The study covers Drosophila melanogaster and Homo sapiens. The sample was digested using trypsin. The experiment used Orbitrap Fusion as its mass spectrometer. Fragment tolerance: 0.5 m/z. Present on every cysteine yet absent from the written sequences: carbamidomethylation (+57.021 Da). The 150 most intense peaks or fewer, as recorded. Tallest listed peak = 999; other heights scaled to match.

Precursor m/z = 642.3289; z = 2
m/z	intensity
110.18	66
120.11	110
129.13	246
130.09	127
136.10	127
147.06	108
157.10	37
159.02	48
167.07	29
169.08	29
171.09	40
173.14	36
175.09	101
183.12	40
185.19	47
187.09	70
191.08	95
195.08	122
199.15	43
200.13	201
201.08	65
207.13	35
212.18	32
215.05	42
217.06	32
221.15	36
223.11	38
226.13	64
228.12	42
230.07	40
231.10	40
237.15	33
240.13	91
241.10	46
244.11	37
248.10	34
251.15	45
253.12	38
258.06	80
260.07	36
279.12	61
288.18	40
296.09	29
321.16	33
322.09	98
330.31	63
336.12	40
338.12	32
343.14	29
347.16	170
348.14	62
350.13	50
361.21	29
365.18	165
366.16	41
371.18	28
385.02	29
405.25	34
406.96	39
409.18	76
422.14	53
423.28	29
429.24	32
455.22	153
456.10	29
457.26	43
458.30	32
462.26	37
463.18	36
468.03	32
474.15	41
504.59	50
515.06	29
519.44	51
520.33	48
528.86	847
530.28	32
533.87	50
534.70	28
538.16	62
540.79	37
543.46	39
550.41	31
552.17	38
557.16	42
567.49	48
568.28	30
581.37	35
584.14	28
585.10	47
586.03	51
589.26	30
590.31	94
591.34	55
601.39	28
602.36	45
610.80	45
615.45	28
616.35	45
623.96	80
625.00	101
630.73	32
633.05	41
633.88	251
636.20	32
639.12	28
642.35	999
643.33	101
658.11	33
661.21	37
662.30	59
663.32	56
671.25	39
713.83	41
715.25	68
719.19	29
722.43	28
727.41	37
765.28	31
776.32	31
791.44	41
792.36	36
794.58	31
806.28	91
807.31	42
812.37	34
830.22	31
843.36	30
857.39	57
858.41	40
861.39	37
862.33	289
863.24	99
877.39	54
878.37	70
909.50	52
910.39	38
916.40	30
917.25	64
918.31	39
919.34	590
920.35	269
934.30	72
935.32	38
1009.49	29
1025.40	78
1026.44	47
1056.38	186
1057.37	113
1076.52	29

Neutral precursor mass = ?
Multiplying (m/z − 1.00728) by 2 gives a neutral mass of 1282.643 Da.

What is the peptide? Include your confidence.
1. NIHGPNLEAYR (very high)

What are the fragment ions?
[(136.10, "Imm-Y"), (175.09, "y(1)"), (200.13, "a(2)"), (228.12, "b(2)"), (338.12, "y(2)"), (347.16, "b(3)-18"), (365.18, "b(3)"), (366.16, "b(3) M+1"), (409.18, "y(3)"), (422.14, "b(4)"), (528.86, "y(9)(2+)"), (538.16, "y(4)"), (765.28, "y(6)"), (862.33, "y(7)"), (863.24, "y(7) M+1"), (919.34, "y(8)"), (920.35, "y(8) M+1"), (1056.38, "y(9)"), (1057.37, "y(9) M+1")]

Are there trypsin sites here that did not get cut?
The peptide contains none.